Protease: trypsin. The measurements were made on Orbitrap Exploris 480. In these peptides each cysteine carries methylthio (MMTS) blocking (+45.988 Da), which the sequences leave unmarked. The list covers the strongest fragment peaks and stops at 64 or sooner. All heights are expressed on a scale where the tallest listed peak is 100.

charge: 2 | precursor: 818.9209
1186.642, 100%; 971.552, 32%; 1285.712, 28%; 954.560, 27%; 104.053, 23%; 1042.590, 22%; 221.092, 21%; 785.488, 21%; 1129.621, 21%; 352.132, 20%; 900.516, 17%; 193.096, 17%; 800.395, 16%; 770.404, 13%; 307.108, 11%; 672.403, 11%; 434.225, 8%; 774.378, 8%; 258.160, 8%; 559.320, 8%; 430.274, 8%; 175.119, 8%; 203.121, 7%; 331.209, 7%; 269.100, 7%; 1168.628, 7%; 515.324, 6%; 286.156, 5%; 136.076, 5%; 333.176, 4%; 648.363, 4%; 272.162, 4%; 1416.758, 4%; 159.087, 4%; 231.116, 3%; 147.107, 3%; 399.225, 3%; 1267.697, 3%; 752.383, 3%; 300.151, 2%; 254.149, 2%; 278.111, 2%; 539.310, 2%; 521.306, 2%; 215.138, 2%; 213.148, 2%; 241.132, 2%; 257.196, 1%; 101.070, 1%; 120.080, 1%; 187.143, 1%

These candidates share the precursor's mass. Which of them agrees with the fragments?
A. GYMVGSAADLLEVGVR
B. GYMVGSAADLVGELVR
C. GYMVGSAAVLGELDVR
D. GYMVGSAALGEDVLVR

A = GYMVGSAADLLEVGVR. How many b and y ions does each candidate match? 15 for A, 12 for B, 10 for C and 10 for D.

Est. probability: 99%
Labelled peaks:
M immonium	104.053
Y immonium	136.076
y1	175.119
a2	193.096
internal MV-28	203.121
b2	221.092
internal MV	231.116
y3	331.209
b3	352.132
internal LEVG	399.225
y4	430.274
y5	559.320
y6	672.403
y7	785.488
y8	900.516
y9	971.552
y10	1042.590
y11	1129.621
y12-18	1168.628
y12	1186.642
y13-18	1267.697
y13	1285.712
y14	1416.758